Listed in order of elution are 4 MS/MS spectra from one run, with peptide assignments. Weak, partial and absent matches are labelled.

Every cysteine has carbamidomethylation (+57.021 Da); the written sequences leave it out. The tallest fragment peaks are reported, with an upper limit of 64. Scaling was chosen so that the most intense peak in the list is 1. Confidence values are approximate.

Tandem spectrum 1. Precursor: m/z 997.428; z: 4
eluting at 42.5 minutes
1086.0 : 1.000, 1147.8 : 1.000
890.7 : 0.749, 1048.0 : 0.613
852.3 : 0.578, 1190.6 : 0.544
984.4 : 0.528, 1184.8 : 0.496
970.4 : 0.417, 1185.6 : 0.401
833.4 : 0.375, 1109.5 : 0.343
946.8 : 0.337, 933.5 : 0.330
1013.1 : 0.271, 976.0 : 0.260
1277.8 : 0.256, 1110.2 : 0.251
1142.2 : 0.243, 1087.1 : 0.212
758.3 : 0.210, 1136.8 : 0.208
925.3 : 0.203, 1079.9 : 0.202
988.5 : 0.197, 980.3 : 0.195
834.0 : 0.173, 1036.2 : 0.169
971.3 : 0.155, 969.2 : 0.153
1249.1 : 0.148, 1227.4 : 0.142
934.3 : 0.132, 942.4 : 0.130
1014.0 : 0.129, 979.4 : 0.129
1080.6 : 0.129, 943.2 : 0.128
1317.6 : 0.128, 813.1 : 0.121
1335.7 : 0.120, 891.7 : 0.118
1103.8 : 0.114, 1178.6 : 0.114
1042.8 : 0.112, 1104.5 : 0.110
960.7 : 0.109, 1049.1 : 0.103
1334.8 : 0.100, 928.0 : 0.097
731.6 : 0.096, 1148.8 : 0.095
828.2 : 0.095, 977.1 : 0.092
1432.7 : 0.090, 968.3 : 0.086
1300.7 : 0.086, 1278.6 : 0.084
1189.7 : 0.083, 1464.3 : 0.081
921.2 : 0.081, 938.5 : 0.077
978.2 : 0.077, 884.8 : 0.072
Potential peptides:
* DSSQQNAN[+0.9840]SQQENGPQSNTSEEGKEADYEVVDEDKK selected as M+1 (50%)
* other (50%)
Annotated peaks: 758.3 -> y20^3; 813.1 -> y14^2; 828.2 -> b8-18; 833.4 -> y22^3; 852.3 -> y23^3; 933.5 -> b9 or y25^3; 1036.2 -> y18^2; 1086.0 -> y29^3; 1109.5 -> y30^3; 1136.8 -> y20^2; 1147.8 -> y31^3; 1190.6 -> y32^3; 1249.1 -> y22^2; 1277.8 -> y23^2; 1334.8 -> y24^2; 1432.7 -> b13

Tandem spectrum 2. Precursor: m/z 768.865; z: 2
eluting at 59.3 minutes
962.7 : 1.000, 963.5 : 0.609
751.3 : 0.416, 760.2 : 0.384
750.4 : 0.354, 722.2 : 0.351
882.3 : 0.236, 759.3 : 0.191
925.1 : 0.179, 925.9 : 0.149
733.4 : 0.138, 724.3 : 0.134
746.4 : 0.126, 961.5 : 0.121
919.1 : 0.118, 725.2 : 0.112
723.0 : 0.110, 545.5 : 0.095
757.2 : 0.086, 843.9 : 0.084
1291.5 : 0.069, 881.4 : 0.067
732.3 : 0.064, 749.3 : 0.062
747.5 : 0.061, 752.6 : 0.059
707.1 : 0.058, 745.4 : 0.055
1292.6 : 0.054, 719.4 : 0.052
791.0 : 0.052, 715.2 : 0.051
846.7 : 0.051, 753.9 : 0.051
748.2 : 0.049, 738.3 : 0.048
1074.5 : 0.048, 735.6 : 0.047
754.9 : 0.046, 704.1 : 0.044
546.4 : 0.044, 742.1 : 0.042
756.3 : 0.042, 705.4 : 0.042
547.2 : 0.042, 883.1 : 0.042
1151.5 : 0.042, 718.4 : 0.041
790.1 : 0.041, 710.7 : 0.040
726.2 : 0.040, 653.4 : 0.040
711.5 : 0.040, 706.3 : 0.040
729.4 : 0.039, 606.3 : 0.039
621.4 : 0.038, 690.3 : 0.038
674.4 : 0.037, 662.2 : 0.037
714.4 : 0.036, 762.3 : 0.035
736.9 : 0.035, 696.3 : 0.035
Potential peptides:
* IMGCIDTAEQEIR selected as M+1 (75%)
* other (25%)
Annotated peaks: 545.5 -> y4; 546.4 -> y4 iso1; 674.4 -> y5; 690.3 -> b6; 745.4 -> y6; 759.3 -> prec-18^2; 961.5 -> y8; 1074.5 -> y9

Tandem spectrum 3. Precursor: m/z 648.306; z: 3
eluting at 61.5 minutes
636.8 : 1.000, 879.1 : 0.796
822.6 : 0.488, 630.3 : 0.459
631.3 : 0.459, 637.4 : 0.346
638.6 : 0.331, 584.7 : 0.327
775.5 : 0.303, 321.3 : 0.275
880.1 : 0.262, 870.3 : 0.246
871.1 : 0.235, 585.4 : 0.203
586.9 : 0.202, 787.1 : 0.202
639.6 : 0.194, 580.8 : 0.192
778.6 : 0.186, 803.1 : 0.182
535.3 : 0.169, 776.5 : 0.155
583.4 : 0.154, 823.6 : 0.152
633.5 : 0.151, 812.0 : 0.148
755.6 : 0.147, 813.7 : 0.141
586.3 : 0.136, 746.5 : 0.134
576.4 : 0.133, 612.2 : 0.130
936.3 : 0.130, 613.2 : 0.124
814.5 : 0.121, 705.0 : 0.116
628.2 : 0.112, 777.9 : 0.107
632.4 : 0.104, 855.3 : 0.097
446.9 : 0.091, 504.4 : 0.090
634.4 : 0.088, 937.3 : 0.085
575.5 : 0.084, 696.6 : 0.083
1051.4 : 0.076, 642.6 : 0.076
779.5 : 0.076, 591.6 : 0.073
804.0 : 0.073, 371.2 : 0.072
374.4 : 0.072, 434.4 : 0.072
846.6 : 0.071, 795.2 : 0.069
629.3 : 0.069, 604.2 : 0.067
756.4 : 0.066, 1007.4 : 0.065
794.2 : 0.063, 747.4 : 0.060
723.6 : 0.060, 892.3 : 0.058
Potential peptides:
* ADLAKYICDN[+0.9840]QDTISSK (25%)
* ADLAKYICDNQ[+0.9840]DTISSK (10%)
* other (65%)
The site of the modification is ambiguous.
Annotated peaks (top candidate): 321.3 -> y3; 371.2 -> b4; 434.4 -> y4; 535.3 -> y5; 583.4 -> b10^2; 584.7 -> y10^2; 642.6 -> prec-18^3; 705.0 -> b12^2; 746.5 -> b13-18^2; 755.6 -> b13^2; 775.5 -> b7; 776.5 -> b7 iso1; 778.6 -> y7; 779.5 -> y7 iso1; 787.1 -> y13^2; 803.1 -> b14-18^2; 812.0 -> b14^2; 822.6 -> y14^2; 846.6 -> b15-18^2; 879.1 -> y15^2

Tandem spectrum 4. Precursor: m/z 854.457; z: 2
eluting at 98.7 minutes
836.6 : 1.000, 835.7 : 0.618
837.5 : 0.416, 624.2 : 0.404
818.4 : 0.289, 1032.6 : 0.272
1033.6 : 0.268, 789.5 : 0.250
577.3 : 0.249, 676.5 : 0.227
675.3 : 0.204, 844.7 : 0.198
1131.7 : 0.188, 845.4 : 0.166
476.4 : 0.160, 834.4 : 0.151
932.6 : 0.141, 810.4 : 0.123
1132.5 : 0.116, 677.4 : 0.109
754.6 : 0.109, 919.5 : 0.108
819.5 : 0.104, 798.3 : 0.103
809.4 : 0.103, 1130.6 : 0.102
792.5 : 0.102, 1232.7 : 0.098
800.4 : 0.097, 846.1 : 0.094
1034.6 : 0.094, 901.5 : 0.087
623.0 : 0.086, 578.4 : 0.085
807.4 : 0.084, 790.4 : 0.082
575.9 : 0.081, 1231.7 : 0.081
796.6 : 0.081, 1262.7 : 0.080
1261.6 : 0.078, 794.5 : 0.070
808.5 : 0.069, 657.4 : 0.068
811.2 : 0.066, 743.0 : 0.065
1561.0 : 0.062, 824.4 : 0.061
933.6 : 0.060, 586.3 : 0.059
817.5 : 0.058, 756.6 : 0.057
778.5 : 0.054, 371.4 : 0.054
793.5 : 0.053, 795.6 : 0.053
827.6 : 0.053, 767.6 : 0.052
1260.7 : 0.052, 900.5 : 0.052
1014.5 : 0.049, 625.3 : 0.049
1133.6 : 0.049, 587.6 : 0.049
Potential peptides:
* HIPVVTQGSNVQSLTQ (45%)
* other (55%)
Annotated peaks: 657.4 -> y6-18; 675.3 -> y6; 789.5 -> y7; 790.4 -> y7 iso1; 845.4 -> prec-18^2; 901.5 -> b9-18; 919.5 -> b9; 1033.6 -> b10; 1034.6 -> b10 iso1; 1260.7 -> b12; 1261.6 -> y12

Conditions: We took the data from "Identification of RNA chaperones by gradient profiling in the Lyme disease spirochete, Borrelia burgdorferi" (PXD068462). The sample was obtained from Borreliella burgdorferi. Sample conditions: run type: fraction series; strain: B31-5A4; material: cell lysate; medium: BSK-II medium; extract: glycerol gradient 10-40% fraction; fraction: fraction 4. Proteins were proteolysed with trypsin. The mass spectrometer used was LTQ Orbitrap Velos, with CID as the fragmentation method. Fragments were measured at unit resolution, so match them within 0.5 m/z.